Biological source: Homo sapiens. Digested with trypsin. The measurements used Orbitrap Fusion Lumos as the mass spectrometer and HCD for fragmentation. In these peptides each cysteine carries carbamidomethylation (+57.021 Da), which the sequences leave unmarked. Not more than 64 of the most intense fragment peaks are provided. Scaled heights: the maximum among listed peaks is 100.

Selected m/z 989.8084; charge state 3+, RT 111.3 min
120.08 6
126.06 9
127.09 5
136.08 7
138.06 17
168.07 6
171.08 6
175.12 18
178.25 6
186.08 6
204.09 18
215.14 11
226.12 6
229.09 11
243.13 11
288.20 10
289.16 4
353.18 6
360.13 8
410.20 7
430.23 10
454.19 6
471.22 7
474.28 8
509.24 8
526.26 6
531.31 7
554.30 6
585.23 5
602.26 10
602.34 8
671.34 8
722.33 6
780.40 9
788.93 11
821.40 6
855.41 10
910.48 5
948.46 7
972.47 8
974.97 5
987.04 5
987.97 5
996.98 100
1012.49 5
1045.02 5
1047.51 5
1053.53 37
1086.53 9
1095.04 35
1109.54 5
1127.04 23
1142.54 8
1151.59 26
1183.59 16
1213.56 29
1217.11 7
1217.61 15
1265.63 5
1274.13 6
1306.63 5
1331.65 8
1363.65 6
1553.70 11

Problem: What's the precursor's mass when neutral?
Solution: Multiplying (m/z − 1.00728) by 3 gives a neutral mass of 2966.403 Da.

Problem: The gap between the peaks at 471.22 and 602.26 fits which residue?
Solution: The difference is 131.04, which corresponds to methionine (M), residue mass 131.04.

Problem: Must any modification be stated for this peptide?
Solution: Yes. Present: oxidation on M7.

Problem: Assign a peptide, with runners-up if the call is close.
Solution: LENNMLM(ox)LPSVRPQDAGTYVCTATNR
Chance of being right: 99%
Close rivals: none in contention

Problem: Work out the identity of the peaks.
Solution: 996.98 [y18 2+], 1053.53 [y19 2+], 1095.04 [y20-CH4SO 2+], 1213.56 [y11], 1151.59 [y21-CH4SO 2+], 1127.04 [y20 2+], 175.12 [y1], 1183.59 [y21 2+], 243.13 [b2], 215.14 [a2], 229.09 [internal NN], 1553.70 [y14], 602.26 [b5], 855.41 [y15 2+], 360.13 [internal NNM], 136.08 [immonium Y], 948.46 [y17 2+], 471.22 [b4], 226.12 [internal PQ], 722.33 [y6], 821.40 [y7], 454.19 [b4-NH3], 585.23 [b5-NH3], 987.97 [y18-H2O 2+], 1045.02 [y19-NH3 2+], 289.16 [y2]

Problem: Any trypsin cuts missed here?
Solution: Count: 0.

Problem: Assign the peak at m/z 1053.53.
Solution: The peak at m/z 1053.53 belongs to y19 2+, i.e. the last 19 residues (LPSVRPQDAGTYVCTATNR), charge 2+.

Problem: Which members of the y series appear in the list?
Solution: y1, y2, y6, y7, y11, y14, y15, y17, y18, y19, y20 and y21.